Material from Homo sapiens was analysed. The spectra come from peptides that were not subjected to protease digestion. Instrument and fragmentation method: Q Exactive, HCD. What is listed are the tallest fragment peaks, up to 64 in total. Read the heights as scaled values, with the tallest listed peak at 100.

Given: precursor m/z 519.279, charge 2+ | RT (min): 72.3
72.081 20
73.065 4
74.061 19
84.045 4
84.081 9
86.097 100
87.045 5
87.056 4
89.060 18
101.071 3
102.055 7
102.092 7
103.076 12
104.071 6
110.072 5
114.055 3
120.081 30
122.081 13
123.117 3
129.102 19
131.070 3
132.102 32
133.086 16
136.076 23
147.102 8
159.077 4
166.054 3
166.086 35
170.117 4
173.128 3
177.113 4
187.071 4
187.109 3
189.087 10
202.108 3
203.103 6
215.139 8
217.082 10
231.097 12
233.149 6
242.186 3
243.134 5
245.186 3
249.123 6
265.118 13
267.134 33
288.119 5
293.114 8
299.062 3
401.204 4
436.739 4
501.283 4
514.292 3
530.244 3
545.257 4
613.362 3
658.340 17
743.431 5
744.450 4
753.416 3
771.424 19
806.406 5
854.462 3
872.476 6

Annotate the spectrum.
y1 +F 166.09, y2 +T 267.13, b5 545.26, b6 +L 658.34, b7 +I 771.42, b8 +T 872.48, b8++ 436.74, y2-H2O 249.12, b7-H2O 753.42, b8-H2O 854.46, a7 743.43, int. ETG 288.12, int. TGEL 401.20, immonium T 74.06, immonium E-H2O 84.05, immonium K-NH3 84.08, immonium L/I 86.10, immonium E 102.06, immonium F 120.08

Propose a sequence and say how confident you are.
KETGELITF - very strong

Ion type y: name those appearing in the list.
y1 and y2.